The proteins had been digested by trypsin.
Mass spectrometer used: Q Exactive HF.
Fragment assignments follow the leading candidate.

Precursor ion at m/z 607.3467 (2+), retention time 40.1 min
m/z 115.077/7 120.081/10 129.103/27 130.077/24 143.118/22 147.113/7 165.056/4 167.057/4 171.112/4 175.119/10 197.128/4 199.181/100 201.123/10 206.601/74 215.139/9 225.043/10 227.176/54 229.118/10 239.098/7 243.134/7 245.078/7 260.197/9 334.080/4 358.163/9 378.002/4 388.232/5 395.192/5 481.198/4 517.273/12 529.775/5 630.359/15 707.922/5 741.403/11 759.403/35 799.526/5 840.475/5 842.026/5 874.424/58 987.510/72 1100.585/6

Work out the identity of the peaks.
y1 (175.119), y3 (388.232), y4 (517.273), y5 (630.359), y6 (759.403), y7 (874.424), y8 (987.510), y9 (1100.585), b2 (227.176), y6-H2O (741.403), a2 (199.181), internal-LD-CO (201.123), internal-EL-CO (215.139), internal-LD (229.118), internal-EL (243.134), internal-DE (245.078), internal-LDE (358.163)

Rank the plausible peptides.
ILLDELENVR (prob. 99%)

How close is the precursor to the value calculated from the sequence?
The theoretical value, m/z 607.3430, yields a relative error of +6.1 ppm.

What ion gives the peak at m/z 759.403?
m/z 759.403 is due to y6, that is, the last 6 residues (ELENVR), charge 1+.